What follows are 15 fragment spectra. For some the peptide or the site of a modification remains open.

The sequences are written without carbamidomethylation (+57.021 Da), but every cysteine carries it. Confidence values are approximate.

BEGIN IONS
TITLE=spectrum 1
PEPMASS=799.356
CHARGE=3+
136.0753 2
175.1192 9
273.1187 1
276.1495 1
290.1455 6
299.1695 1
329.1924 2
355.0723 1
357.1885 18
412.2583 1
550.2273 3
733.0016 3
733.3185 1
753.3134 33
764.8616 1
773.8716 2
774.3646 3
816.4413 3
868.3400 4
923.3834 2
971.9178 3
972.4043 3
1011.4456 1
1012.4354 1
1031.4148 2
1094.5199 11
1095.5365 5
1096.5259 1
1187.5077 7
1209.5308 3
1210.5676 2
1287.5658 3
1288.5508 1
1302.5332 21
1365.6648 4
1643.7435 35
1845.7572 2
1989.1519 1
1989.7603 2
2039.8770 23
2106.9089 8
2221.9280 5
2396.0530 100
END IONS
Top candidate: AERPPPPAYDDRYN(+0.98)GYGGEDR
Probability correct: 0.99
Peak labels: 136.08: imm. Y; 175.12: y1; 273.12: y2-NH3; 276.15: b5^2+; 290.15: y2; 329.19: a3; 357.19: b3; 550.23: internal-YDDR; 753.31: y7; 764.86: b13^2+; 816.44: b8; 868.34: y8; 923.38: y16^2+; 971.92: y17^2+; 1011.45: y18-H2O^2+; 1031.41: y9; 1094.52: b10; 1187.51: y10; 1302.53: y11; 1365.66: b12; 1643.74: b14; 1845.76: y16; 2039.88: y18; 2106.91: b19; 2221.93: b20; 2396.05: precursor

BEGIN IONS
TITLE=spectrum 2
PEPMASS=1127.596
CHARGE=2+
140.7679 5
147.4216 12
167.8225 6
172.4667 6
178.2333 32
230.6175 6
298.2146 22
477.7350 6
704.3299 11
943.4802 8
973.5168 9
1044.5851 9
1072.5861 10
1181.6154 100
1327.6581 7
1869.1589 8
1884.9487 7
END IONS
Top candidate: LLAAPDSPAHVPAGPDVQQLEK as its M+1 isotope
Probability correct: 0.60
Peak labels: 298.21: b3; 973.52: b10; 1044.59: a11; 1072.59: b11; 1181.62: y11; 1884.95: y18

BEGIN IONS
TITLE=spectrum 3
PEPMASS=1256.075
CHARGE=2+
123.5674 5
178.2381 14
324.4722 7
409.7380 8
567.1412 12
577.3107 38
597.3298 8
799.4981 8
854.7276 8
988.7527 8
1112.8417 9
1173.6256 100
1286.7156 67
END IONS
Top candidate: DCCMIEDNSVLPAETVVPSFAR as its M+1 isotope
Probability correct: 0.60
Peak labels: 567.14: b4; 577.31: y5; 1173.63: y11; 1286.72: y12

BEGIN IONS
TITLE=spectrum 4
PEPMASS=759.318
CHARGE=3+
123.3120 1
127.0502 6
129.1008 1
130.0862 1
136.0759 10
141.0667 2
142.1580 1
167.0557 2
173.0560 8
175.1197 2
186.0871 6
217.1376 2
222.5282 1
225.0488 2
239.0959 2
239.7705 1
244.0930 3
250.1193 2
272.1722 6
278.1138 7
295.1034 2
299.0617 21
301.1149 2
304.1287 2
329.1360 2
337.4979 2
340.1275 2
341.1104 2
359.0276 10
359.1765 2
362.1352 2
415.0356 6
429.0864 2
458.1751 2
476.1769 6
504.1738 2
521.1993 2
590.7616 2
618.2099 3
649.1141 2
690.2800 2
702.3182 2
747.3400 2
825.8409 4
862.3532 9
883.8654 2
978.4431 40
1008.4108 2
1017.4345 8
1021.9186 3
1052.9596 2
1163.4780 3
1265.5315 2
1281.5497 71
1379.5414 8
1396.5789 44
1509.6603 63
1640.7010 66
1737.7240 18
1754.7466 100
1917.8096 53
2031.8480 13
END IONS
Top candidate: GDANYNMLDTSDVCCMRPR as its M+1 isotope
Probability correct: 0.99
Peak labels: 136.08: imm. Y; 173.06: b2; 175.12: y1; 186.09: internal-AN; 244.09: b3; 250.12: internal-NY-CO; 272.17: y2; 278.11: internal-NY; 301.11: internal-DAN; 340.13: b4-H2O; 341.11: b4-NH3; 359.18: internal-NML; 504.17: b5-NH3; 521.20: b5; 618.21: b6-NH3; 690.28: y11-NH3^2+; 702.32: y5-NH3; 978.44: y7; 1163.48: y9-NH3; 1281.55: y10; 1379.54: b13-NH3; 1396.58: b13; 1509.66: y12; 1640.70: y13; 1737.72: y14-NH3; 1754.75: y14; 1917.81: y15; 2031.85: y16

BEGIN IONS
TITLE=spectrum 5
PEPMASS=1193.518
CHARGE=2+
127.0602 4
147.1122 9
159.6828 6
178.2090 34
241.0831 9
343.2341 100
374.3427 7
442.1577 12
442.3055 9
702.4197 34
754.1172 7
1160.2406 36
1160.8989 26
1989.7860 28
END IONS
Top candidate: EENSESEEDIDNYEPYVPVK as its M+1 isotope
Probability correct: 0.60
Peak labels: 147.11: y1; 241.08: b2-H2O; 343.23: y3; 442.16: b4-H2O; 442.31: y4; 702.42: y6

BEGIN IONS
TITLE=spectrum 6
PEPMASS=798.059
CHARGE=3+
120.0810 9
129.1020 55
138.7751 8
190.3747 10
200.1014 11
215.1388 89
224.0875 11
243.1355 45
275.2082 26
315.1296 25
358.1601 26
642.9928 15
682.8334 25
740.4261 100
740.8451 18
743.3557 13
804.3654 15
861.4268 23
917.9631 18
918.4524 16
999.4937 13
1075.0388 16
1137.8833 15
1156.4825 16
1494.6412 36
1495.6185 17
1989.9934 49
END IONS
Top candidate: LEDAQIILDQDHYGM(+15.99)EDIKK as its M+2 isotope
Probability correct: 0.90
Peak labels: 129.10: y1-H2O; 215.14: a2; 243.14: b2; 275.21: y2; 315.13: internal-DAQ; 358.16: b3; 804.37: y13^2+; 999.49: y8; 1494.64: y12

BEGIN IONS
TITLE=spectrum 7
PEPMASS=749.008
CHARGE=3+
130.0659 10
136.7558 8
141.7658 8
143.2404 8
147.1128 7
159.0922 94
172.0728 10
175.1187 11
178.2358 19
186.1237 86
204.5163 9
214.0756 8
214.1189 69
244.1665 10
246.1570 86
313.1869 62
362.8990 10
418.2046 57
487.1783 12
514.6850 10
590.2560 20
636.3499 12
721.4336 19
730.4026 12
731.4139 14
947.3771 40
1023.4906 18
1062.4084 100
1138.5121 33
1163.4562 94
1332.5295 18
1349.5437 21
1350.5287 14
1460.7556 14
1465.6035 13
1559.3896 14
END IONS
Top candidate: NVVIGNEAVWTN(+0.98)NNEGDGDAR
Probability correct: 0.95
Peak labels: 159.09: imm. W; 172.07: internal-GN; 175.12: y1; 186.12: a2; 214.12: b2; 246.16: y2; 313.19: b3; 418.20: y4; 590.26: y6; 947.38: y9; 1062.41: y10; 1163.46: y11; 1349.54: y12

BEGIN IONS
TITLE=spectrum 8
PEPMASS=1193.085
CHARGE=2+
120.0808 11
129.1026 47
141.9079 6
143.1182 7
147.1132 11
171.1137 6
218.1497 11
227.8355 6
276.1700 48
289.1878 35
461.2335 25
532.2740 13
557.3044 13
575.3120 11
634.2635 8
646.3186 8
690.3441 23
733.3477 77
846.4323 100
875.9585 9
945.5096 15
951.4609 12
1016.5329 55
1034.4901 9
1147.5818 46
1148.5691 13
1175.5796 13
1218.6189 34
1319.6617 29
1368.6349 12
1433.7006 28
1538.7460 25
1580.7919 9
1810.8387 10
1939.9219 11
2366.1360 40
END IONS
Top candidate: GIFKEDNFNTAMAVLSNAGDAAK as its M+1 isotope
Probability correct: 0.99
Peak labels: 120.08: imm. F; 129.10: y1-H2O; 143.12: a2; 147.11: y1; 171.11: b2; 218.15: y2; 276.17: internal-FK; 289.19: y3; 461.23: y5; 532.27: y6; 557.30: b5-H2O; 575.31: b5; 646.32: y7; 690.34: b6; 733.35: y8; 846.43: y9; 945.51: y10; 951.46: b8; 1016.53: y11; 1147.58: y12; 1218.62: y13; 1319.66: y14; 1368.63: b12; 1433.70: y15; 1538.75: b14; 1580.79: y16

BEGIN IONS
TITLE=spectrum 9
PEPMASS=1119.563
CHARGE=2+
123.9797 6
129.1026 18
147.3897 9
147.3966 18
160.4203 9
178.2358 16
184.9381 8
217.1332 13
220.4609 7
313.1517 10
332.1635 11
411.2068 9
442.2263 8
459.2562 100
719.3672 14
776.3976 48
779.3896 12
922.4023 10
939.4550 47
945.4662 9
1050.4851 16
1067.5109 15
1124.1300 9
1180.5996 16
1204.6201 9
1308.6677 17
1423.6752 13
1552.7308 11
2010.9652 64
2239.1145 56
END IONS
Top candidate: VKPFSQQDGAIQYGPYPNTK
Probability correct: 0.90
Peak labels: 129.10: y1-H2O; 313.15: internal-PNT; 442.23: y4-NH3; 459.26: y4; 719.37: y6; 776.40: y7; 939.46: y8; 1050.49: y9-NH3; 1067.51: y9; 1180.60: y10; 1308.67: y12; 1423.68: y13; 2010.97: y18

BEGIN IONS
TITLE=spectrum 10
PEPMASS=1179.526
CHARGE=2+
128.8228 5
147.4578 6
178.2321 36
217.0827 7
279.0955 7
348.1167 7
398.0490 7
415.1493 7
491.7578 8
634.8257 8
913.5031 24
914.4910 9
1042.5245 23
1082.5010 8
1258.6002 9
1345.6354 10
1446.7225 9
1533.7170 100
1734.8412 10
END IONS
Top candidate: DYSEESISTSTDEPYEVHLR as its M+1 isotope
Probability correct: 0.90
Peak labels: 217.08: internal-SE; 279.10: b2; 348.12: b3-H2O; 913.50: y7; 1042.52: y8; 1258.60: y10; 1345.64: y11; 1533.72: y13

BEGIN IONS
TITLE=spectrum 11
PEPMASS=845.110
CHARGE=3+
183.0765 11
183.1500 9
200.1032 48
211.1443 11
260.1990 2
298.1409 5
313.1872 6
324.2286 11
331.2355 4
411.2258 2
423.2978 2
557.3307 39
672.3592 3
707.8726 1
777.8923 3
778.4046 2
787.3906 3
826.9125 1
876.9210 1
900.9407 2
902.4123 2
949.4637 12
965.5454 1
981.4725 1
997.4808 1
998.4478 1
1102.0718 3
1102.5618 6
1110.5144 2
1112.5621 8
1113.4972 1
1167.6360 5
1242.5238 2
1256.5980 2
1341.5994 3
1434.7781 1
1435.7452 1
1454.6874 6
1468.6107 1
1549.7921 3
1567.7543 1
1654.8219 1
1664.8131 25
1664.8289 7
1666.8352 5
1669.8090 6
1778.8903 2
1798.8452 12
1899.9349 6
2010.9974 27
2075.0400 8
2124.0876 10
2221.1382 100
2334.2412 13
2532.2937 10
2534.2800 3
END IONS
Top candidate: AQLPLLVEDAARPEKN(+0.98)DDPEALK
Probability correct: 0.98
Peak labels: 183.08: b2-NH3; 183.15: internal-LP-CO; 200.10: b2; 211.14: internal-LP; 260.20: y2; 298.14: internal-PEA; 313.19: b3; 324.23: internal-LPL; 331.24: y3; 411.23: internal-PEAL; 423.30: internal-PLLV; 557.33: y5; 672.36: y6; 777.89: y14^2+; 787.39: y7; 902.41: y8; 949.46: y17^2+; 997.48: y18-NH3^2+; 1102.07: y20-H2O^2+; 1102.56: y20-NH3^2+; 1256.60: y11; 1669.81: y15; 1798.85: y16; 2011.00: y18; 2124.09: y19; 2221.14: y20; 2334.24: y21

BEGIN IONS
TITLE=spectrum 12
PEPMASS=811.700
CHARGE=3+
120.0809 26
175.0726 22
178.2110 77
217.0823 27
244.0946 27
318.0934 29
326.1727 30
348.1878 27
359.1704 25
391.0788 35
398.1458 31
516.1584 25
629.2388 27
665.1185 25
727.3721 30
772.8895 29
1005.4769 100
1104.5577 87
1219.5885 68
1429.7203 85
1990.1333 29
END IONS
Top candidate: N(+0.98)SDTNINEDPLDVFMEHISNK
Probability correct: 0.80
Close rivals: NSDTN(+0.98)INEDPLDVFMEHISNK (prob. 0.10)
Peak labels under the best match: 120.08: imm. F; 175.07: a2; 217.08: internal-DT; 244.09: internal-NE; 318.09: b3; 326.17: internal-DPL; 348.19: y3; 516.16: b5-NH3; 629.24: b6-NH3; 727.37: y6; 772.89: y13^2+; 1005.48: y8; 1104.56: y9; 1219.59: y10; 1429.72: y12

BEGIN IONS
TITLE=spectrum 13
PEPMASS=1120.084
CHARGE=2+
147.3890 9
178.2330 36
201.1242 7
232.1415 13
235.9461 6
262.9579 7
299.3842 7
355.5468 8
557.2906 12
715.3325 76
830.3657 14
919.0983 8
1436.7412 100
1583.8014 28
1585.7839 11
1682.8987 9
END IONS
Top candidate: VTENLVFPSPILVN(+0.98)GVPDDGR
Probability correct: 0.90
Peak labels: 201.12: b2; 232.14: y2; 557.29: b5; 715.33: y7; 830.37: y8; 1436.74: y14; 1583.80: y15; 1682.90: y16

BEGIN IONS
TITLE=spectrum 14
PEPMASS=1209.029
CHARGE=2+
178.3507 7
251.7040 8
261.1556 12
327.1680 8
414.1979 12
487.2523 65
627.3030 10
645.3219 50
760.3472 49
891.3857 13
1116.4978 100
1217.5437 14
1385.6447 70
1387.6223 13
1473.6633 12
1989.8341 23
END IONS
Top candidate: SPTQSNNSESPATPQMN(+0.98)GTPENK
Probability correct: 0.90
Peak labels: 261.16: y2; 327.17: internal-PTQ; 414.20: b4; 487.25: y4; 627.30: y6-H2O; 645.32: y6; 760.35: y7; 891.39: y8; 1116.50: y10; 1217.54: y11; 1385.64: y13

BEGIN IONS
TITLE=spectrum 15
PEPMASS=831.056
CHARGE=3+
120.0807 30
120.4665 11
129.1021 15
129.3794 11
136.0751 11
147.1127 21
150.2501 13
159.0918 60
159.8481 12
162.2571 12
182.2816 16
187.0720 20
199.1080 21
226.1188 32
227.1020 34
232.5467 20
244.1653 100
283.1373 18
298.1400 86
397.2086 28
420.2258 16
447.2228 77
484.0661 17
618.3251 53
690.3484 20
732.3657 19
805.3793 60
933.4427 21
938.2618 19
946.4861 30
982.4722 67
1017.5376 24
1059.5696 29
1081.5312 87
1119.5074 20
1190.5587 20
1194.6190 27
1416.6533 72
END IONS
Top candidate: SLPEAVM(+15.99)TMVPEAWQN(+0.98)DVTMPK
Probability correct: 0.55
Close rivals: SLPEAVMTM(+15.99)VPEAWQN(+0.98)DVTMPK (prob. 0.30)
These differ only in where the modification sits.
Peak labels under the best match: 129.10: y1-H2O; 147.11: y1; 159.09: imm. W; 244.17: y2; 298.14: internal-PEA; 397.21: internal-PEAV; 690.35: y6; 805.38: y7; 933.44: y8; 1119.51: y9; 1190.56: y10; 1416.65: y12

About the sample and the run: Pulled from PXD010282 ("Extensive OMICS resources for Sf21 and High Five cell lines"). Species listed for the study: Spodoptera frugiperda and Trichoplusia ni. Digestion protease: trypsin. Note that fragments of known charge are reported as if singly charged.